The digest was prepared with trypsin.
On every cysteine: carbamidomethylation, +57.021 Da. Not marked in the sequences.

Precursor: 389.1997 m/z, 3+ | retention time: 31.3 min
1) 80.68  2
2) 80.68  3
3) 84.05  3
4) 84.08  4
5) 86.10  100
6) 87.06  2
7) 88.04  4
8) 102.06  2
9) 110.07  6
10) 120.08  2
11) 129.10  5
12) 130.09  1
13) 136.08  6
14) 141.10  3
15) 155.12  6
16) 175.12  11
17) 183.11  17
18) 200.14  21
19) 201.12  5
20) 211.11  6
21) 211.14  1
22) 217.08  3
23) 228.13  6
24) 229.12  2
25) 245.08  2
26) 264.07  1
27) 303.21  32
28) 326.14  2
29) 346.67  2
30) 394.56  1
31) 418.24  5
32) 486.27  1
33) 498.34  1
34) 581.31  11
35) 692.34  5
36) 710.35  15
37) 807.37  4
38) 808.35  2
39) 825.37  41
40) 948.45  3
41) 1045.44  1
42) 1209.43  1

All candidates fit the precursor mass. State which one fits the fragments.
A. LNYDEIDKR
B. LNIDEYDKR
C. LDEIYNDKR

(B)

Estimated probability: 0.99
Ions assigned:
m/z 175.12: y1
m/z 303.21: y2
m/z 418.24: y3
m/z 581.31: y4
m/z 710.35: y5
m/z 825.37: y6
m/z 228.13: b2
m/z 692.34: y5-H2O
m/z 346.67: y5-H2O++
m/z 807.37: y6-H2O
m/z 808.35: y6-NH3
m/z 211.11: b2-NH3
m/z 200.14: a2
m/z 201.12: int ID-CO
m/z 217.08: int DE-CO
m/z 229.12: int ID
m/z 245.08: int DE
m/z 84.05: imm(E-H2O)
m/z 84.08: imm(K-NH3)
m/z 86.10: imm(L/I)
m/z 87.06: imm(N)
m/z 88.04: imm(D)
m/z 102.06: imm(E)
m/z 136.08: imm(Y)